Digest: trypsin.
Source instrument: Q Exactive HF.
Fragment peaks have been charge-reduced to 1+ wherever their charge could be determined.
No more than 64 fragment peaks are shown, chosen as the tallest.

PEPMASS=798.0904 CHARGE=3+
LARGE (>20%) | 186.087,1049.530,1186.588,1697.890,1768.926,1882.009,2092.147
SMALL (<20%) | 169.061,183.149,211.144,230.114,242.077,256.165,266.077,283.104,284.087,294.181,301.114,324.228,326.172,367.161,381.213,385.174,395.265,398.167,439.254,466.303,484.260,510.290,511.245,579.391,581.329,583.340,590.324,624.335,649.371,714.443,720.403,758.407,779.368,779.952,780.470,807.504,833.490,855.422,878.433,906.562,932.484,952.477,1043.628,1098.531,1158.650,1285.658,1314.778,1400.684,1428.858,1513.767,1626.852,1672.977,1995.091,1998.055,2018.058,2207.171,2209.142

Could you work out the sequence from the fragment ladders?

At charge 3+, a precursor m/z of 798.0904 gives a neutral mass of 2391.249 Da.

Stepping through the y ions from the C-terminus, beginning from water plus a proton (19.018):
y2 294.181: +275.163 = a mass that would fit F + K
y3 381.213: +87.032 = S
y? 855.422: +474.209 = a gap, not read here
y? 952.477: +97.055 = P
y? 1049.530: +97.053 = P
y? 1186.588: +137.058 = H
y? 1285.658: +99.070 = V
y? 1400.684: +115.026 = D
y? 1513.767: +113.083 = L/I
y? 1626.852: +113.085 = L/I
y? 1697.890: +71.038 = A
y? 1768.926: +71.036 = A
y? 1882.009: +113.083 = L/I
y? 1995.091: +113.082 = L/I
y? 2092.147: +97.056 = P
y? 2207.171: +115.024 = D
Delta (MH+ - last y): 185.09 = a mass that would fit A + N, or G + Q

b series, read from the N-terminus, starting from a proton (1.007):
b2 186.087: +185.080 = a mass that would fit A + N, or G + Q
b3 301.114: +115.027 = D
b4 398.167: +97.053 = P
b5 511.245: +113.078 = L/I
b6 624.335: +113.090 = L/I

Putting the steps together: (185.080 Da)DPLLAALLDVHPP(474.209 Da)S(275.163 Da). This is not a full sequence. Read L as L or I.

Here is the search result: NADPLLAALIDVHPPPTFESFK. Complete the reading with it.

NA weighs 185.080, for the gap of 185.080.
PTFE weighs 474.211, for the gap of 474.209.
FK weighs 275.163, for the gap of 275.163.
The whole peptide comes to 2391.247 Da, against 2391.249 measured.

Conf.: 0.99
Fragment annotation: {"294.181": "y2", "381.213": "y3", "855.422": "y7", "952.477": "y8", "1049.530": "y9", "1186.588": "y10", "1285.658": "y11", "1400.684": "y12", "1513.767": "y13", "1626.852": "y14", "1697.890": "y15", "1768.926": "y16", "1882.009": "y17", "1995.091": "y18", "2092.147": "y19", "2207.171": "y20", "186.087": "b2", "301.114": "b3", "398.167": "b4", "511.245": "b5", "624.335": "b6", "169.061": "b2-NH3", "283.104": "b3-H2O", "284.087": "b3-NH3", "183.149": "internal-PL-CO", "211.144": "internal-PL", "256.165": "internal-LAA", "324.228": "internal-PLL", "326.172": "internal-DPL", "395.265": "internal-PLLA", "439.254": "internal-DPLL", "466.303": "internal-PLLAA", "579.391": "internal-PLLAAL"}